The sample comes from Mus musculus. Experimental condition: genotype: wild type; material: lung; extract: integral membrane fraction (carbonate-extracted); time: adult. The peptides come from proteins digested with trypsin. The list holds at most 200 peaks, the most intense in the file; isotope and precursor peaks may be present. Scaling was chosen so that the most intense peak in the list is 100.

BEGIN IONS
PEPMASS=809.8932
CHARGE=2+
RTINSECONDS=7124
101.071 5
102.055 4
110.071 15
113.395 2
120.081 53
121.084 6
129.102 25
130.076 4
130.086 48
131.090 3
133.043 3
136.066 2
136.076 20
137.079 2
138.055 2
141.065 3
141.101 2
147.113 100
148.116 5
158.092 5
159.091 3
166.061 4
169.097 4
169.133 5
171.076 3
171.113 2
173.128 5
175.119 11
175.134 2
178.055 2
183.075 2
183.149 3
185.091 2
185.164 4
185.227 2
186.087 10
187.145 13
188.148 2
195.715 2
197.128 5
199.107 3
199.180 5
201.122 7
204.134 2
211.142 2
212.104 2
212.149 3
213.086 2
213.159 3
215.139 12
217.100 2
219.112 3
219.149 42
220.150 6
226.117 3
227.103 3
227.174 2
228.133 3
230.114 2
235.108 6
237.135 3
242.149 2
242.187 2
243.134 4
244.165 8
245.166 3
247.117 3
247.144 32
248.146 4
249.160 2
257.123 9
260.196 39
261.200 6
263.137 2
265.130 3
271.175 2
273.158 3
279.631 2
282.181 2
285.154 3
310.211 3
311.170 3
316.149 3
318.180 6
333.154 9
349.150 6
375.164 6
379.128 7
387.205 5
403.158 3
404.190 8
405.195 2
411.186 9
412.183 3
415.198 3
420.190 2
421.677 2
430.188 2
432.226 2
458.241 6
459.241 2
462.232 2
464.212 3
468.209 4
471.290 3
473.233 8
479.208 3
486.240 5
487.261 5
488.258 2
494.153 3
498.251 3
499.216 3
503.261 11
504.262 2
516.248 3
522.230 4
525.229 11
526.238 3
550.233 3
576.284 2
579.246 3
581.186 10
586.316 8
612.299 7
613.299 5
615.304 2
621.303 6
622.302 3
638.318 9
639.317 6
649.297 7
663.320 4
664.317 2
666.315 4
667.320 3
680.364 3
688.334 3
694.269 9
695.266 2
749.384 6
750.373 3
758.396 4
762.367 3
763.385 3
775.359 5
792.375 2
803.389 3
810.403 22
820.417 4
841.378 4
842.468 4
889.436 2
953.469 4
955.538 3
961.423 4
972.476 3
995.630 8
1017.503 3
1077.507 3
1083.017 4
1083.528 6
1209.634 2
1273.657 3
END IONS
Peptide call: VFANAYLSDLGGC(triox)IK
Est. probability: 60%
Could also be: something else, probability 40%
Neutral mass: 1617.772 Da
Marked peaks:
120.081 immonium F
121.084 immonium F isotope
129.102 y1-H2O
130.086 y1-NH3
131.090 y1-NH3 isotope
136.076 immonium Y
137.079 immonium Y isotope
147.113 y1
148.116 y1 isotope
158.092 int. AN-CO
171.113 int. LG
173.128 int. LS-CO
186.087 int. AN
201.122 int. LS
219.112 int. FA
219.149 a2
220.150 a2 isotope
228.133 int. LGG
235.108 int. AY
242.187 y2-H2O
247.144 b2
248.146 b2 isotope
257.123 int. ANA
260.196 y2
261.200 y2 isotope
316.149 int. LSD
318.180 b3
333.154 int. FAN
349.150 int. NAY
379.128 int. LGGC(triox)
404.190 int. FANA
405.195 int. FANA isotope
411.186 y3
412.183 y8-NH3^2
415.198 b4-NH3
420.190 int. ANAY
432.226 b4
462.232 int. NAYL
468.209 y4
486.240 b5-NH3
503.261 b5
504.262 b5 isotope
525.229 y5
621.303 y6-NH3
622.302 y6-NH3 isotope
638.318 y6
639.317 y6 isotope
649.297 b6-NH3
666.315 b6
667.320 b6 isotope
762.367 b7-NH3
953.469 y9
1077.507 b10-NH3